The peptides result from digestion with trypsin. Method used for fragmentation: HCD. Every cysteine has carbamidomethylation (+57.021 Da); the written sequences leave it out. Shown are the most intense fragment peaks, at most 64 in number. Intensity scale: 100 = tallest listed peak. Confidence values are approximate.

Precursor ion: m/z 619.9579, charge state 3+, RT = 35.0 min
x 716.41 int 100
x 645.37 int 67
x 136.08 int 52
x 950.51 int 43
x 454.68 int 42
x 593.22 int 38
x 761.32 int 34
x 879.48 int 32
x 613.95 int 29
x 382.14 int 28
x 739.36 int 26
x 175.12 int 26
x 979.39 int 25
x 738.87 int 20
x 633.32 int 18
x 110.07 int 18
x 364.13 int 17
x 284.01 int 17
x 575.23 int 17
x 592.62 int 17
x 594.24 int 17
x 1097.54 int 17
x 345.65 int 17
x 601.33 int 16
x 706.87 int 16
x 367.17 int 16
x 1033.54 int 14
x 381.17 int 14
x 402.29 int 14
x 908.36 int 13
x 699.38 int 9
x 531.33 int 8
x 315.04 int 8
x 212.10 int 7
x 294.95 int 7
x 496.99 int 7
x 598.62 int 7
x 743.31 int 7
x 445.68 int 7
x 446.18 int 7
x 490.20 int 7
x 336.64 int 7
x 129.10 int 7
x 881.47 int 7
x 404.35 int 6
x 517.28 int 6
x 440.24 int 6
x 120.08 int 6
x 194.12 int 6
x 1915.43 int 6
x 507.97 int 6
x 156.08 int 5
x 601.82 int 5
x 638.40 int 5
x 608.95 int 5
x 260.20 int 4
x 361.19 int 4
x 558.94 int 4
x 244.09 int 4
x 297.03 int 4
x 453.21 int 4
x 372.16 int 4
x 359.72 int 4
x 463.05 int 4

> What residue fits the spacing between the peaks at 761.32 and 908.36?
The gap amounts to 147.04; the matching residue is methionine (M) with oxidation at residue mass 147.04.

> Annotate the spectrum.
175.12 is y(1) +R; 402.29 is y(3) +VK; 531.33 is y(4) +E; 645.37 is y(5) +N; 716.41 is y(6) +A; 879.48 is y(7) +Y; 440.24 is y(7)++; 950.51 is y(8) +A; 1097.54 is y(9) +M[Oxidation]; 633.32 is y(11)++ +PA; 738.87 is y(13)++ +PN; 382.14 is b(3) +EDH; 345.65 is b(6)++ +PNP; 761.32 is b(7) +A; 381.17 is b(7)++; 908.36 is b(8) +M[Oxidation]; 454.68 is b(8)++; 979.39 is b(9) +A; 490.20 is b(9)++; 699.38 is y(6)-NH3; 1033.54 is y(9)-CH4SO; 706.87 is y(13)-CH4SO++; 364.13 is b(3)-H2O; 575.23 is b(5)-H2O; 336.64 is b(6)-H2O++; 743.31 is b(7)-H2O; 372.16 is b(7)-H2O++; 445.68 is b(8)-H2O++; 446.18 is b(8)-NH3++; 598.62 is precursor-CH4SO+++; 613.95 is precursor-H2O+++; 212.10 is int. PN; 110.07 is imm. H; 136.08 is imm. Y

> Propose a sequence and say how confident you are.
EDHPNPAM[Oxidation]AYANEVKR
Conf.: near certain
Other possibilities: none

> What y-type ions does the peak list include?
y1, y3, y4, y5, y6, y7, y8, y9, y11 and y13.

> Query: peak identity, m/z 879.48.
The ion y(7) gives the peak at m/z 879.48; it corresponds to the last 7 residues (YANEVKR), charge 1+.

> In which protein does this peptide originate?
5-phosphohydroxy-L-lysine phospho-lyase (PHYKPL, Q8IUZ5), residues 180 to 195.